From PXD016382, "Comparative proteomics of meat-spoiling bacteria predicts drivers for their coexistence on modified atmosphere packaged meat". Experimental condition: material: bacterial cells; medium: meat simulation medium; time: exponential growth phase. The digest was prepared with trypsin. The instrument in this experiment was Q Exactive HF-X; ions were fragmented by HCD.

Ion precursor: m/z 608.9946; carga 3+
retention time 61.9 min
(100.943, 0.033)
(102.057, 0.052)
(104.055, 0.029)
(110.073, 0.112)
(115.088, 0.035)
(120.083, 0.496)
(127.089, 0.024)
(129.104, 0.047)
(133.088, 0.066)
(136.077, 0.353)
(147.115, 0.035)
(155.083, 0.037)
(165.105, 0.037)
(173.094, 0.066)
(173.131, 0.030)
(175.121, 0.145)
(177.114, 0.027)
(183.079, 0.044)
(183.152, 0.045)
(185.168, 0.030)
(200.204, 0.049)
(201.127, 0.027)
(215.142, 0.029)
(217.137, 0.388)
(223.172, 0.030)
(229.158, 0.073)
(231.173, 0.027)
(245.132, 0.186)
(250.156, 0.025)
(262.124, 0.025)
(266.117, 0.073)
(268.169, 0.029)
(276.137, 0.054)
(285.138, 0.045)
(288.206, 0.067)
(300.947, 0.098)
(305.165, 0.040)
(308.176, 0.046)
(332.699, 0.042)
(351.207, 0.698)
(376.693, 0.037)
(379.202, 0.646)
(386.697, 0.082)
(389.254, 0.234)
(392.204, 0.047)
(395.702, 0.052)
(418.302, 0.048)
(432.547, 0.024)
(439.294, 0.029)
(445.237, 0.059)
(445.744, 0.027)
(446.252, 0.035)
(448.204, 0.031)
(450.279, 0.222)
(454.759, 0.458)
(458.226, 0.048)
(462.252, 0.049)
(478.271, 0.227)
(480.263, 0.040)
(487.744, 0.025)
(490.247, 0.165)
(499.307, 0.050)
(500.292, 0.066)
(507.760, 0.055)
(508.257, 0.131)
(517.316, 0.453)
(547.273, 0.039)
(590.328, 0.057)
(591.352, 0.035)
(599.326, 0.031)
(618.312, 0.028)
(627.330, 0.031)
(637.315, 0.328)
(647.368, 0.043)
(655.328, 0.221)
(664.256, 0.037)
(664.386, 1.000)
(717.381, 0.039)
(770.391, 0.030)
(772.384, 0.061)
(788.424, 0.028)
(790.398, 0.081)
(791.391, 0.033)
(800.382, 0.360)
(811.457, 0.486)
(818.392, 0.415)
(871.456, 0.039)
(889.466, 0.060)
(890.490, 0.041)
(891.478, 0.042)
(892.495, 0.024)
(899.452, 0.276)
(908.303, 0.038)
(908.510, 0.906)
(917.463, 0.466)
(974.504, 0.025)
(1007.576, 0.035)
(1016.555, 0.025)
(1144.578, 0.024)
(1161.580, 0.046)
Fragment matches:
175.121	y1 +R
288.206	y2 +I
389.254	y3 +T
517.316	y4 +Q
664.386	y5 +F
332.699	y5^2
811.457	y6 +F
908.510	y7 +P
454.759	y7^2
1007.576	y8 +V
508.257	b5
655.328	b6 +F
818.392	b7 +Y
917.463	b8 +V
507.760	b9^2 +P
1161.580	b10 +F
499.307	y4-H2O
500.292	y4-NH3
250.156	y4-H2O^2
890.490	y7-H2O
891.478	y7-NH3
183.079	b2-H2O
490.247	b5-H2O
637.315	b6-H2O
800.382	b7-H2O
899.452	b8-H2O
102.057	a1
173.094	a2
480.263	a5
627.330	a6
790.398	a7
889.466	a8
215.142	internal TI
217.137	internal PF-CO
245.132	internal PF
276.137	internal FQ
285.138	internal HF
308.176	internal GLH
392.204	internal PFF
448.204	internal HFY
547.273	internal HFYV
110.073	immonium H
120.083	immonium F
136.077	immonium Y
Rank 1: EAGLHFYVPFFQTIR
Chance of being right: 99%
Mods: none
Calculated mass: 1823.9359 Da
Matched intensity: 69%
Backbone bonds with an ion: 10 of 14
From protein: SPFH domain-containing protein (C122C_1255, A0A9Q3T0J1)
Position in protein: 26-40
Observed mass: 1823.962 Da